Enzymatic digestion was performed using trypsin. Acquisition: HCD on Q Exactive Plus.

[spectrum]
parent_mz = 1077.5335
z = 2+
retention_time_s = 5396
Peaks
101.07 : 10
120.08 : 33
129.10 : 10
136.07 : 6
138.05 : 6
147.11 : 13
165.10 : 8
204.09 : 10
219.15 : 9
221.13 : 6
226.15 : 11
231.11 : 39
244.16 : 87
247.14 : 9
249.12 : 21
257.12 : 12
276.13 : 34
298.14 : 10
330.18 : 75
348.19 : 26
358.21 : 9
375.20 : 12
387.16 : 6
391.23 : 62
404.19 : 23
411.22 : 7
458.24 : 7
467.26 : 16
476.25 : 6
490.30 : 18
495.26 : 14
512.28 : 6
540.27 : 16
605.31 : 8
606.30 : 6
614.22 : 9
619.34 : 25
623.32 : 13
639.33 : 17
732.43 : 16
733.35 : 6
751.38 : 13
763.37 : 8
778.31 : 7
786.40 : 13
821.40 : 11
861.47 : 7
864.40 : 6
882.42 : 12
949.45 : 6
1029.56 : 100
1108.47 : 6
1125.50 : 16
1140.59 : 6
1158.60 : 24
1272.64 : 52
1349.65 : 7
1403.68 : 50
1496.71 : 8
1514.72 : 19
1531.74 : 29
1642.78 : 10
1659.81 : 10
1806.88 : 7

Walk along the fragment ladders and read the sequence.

For precursor m/z 1077.5335 and charge 2+: neutral mass 2153.052 Da.

With water plus a proton (19.018) as the starting point, the y ladder from the C-terminus reads:
y1 147.11: +128.09 = K
y2 244.16: +97.05 = P
y3 391.23: +147.07 = F
y4 490.30: +99.07 = V
y5 619.34: +129.04 = E
y6 732.43: +113.09 = L/I
y7 861.47: +129.04 = E
y9 1029.56: +168.09 = a gap that could be A + P
y10 1158.60: +129.04 = E
y11 1272.64: +114.04 = N
y12 1403.68: +131.04 = M
y13 1531.74: +128.06 = Q
y14 1659.81: +128.07 = Q
y15 1806.88: +147.07 = F
Step from the last y ion to MH+: 347.18 = a gap of unknown composition

From a start of one proton (1.007), the b ions read from the N-terminal end:
b2 249.12: +248.11 = a gap that could be F + T
b3 348.19: +99.07 = V
b4 495.26: +147.07 = F
b5 623.32: +128.06 = Q
b6 751.38: +128.06 = Q
b7 882.42: +131.04 = M
b9 1125.50: +243.08 = a gap that could be D + Q, or E + N

From these steps alone: [gap 248.11]VFQQMNE[gap 168.09]ELEVFPK. Any L could be I.

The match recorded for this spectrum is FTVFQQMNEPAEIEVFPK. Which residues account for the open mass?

248.11: FT, 248.116 by calculation
168.09: PA, 168.090 by calculation
Calculated mass 2153.050 Da; observed 2153.052 Da.

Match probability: 99%
Matched peaks: 147.11 = y1, 244.16 = y2, 391.23 = y3, 490.30 = y4, 619.34 = y5, 732.43 = y6, 861.47 = y7, 1029.56 = y9, 1158.60 = y10, 1272.64 = y11, 1403.68 = y12, 1531.74 = y13, 1659.81 = y14, 1806.88 = y15, 249.12 = b2, 348.19 = b3, 495.26 = b4, 623.32 = b5, 751.38 = b6, 882.42 = b7, 1125.50 = b9, 129.10 = y1-H2O, 226.15 = y2-H2O, 1140.59 = y10-H2O, 1514.72 = y13-NH3, 1642.78 = y14-NH3, 821.40 = y14-H2O²⁺, 231.11 = b2-H2O, 330.18 = b3-H2O, 605.31 = b5-H2O, 864.40 = b7-H2O, 1108.47 = b9-NH3, 221.13 = a2, 467.26 = a4, 219.15 = int. VF-CO, 247.14 = int. VF, 257.12 = int. QQ, 276.13 = int. FQ, 298.14 = int. EPA, 375.20 = int. VFQ, 404.19 = int. FQQ, 411.22 = int. PAEI, 476.25 = int. TVFQ, 540.27 = int. PAEIE, 639.33 = int. PAEIEV, 101.07 = immonium Q, 120.08 = immonium F